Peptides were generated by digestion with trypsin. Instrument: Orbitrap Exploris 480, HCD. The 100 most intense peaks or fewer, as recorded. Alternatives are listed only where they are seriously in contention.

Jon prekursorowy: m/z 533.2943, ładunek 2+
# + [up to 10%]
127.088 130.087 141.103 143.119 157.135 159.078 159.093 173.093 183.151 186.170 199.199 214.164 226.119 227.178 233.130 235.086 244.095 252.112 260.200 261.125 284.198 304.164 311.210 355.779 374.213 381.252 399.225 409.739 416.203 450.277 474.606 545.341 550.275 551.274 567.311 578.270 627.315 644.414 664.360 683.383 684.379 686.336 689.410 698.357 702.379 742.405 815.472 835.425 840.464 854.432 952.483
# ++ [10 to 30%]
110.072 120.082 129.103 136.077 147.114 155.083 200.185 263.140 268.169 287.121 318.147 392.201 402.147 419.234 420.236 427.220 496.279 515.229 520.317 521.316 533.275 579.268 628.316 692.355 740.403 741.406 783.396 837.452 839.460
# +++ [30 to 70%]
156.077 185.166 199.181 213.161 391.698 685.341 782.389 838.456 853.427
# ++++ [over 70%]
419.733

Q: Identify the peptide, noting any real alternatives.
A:
#1 LVAPGLIDMH - secure

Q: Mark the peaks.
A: 110.072 [imm(H)], 127.088 [int(PG-CO)], 155.083 [int(PG)], 156.077 [y1], 185.166 [a2], 186.170 [a2 isotope], 199.181 [int(LI-CO)], 200.185 [int(LI-CO) isotope], 213.161 [b2], 214.164 [b2 isotope], 226.119 [int(APG)], 227.178 [int(LI)], 268.169 [int(VAP)], 284.198 [b3], 287.121 [y2], 381.252 [b4], 391.698 [y7^2], 392.201 [y7^2 isotope], 399.225 [int(GLID)], 402.147 [y3], 427.220 [y8^2], 496.279 [int(PGLID)], 515.229 [y4], 628.316 [y5], 685.341 [y6], 782.389 [y7], 783.396 [y7 isotope], 835.425 [y8-H2O], 853.427 [y8], 854.432 [y8 isotope]